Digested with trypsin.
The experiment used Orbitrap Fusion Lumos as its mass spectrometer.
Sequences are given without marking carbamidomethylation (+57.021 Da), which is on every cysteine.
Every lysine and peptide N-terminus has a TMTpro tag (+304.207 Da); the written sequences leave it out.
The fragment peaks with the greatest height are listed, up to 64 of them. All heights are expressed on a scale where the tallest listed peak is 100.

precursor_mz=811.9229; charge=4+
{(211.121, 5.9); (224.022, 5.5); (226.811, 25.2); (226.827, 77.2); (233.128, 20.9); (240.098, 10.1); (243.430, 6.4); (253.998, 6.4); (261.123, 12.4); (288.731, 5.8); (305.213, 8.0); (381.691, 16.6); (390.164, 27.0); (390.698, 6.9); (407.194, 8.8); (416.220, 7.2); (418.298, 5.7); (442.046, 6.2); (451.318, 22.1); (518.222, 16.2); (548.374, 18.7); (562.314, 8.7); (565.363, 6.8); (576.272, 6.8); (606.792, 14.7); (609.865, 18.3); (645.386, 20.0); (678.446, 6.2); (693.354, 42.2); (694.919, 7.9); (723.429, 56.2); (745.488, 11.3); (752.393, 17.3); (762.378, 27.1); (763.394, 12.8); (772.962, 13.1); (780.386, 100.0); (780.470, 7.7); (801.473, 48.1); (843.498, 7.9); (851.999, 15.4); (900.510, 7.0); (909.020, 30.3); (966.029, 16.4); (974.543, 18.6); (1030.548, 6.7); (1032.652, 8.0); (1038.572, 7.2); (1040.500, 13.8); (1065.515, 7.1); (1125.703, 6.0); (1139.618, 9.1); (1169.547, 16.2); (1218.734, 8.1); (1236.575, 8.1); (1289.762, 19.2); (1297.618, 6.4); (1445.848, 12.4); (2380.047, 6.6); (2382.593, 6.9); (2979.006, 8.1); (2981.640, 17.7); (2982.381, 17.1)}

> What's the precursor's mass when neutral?
3243.662 Da, obtained as 4 × (m/z − 1.00728).

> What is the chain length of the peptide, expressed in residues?
24 residues long.

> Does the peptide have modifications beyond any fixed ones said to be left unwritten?
No, none to report.

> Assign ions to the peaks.
451.32 y1 +K, 548.37 y2 +P, 1032.65 y6, 1218.73 y7 +W, 609.87 y7 2+, 1289.76 y8 +A, 645.39 y8 2+, 694.92 y9 2+ +V, 1445.85 y10 +G, 723.43 y10 2+, 772.96 y11 2+ +V, 801.47 y12 2+ +G, 852.00 y13 2+ +T, 909.02 y14 2+ +N, 974.54 y15 2+ +M, 1038.57 y16 2+ +Q, 562.31 b3 +EAG, 693.35 b4 +M, 780.39 b5 +S, 1040.50 b7 +PY, 1169.55 b8 +E, 1297.62 b9 +Q, 900.51 y14-NH3 2+, 966.03 y15-NH3 2+, 762.38 b5-H2O, 752.39 a5, 233.13 internal-PY-CO, 261.12 internal-PY, 390.16 internal-PYE, 518.22 internal-PYEQ, 305.21 whole tag

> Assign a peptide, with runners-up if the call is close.
EAGMSPYEQMNTGVGVAWSQLRPK
Assignment confidence: near certain
Close rivals: none close

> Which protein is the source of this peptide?
Uncharacterized protein (Bd3618, Q6MHD2), residues 204 to 227.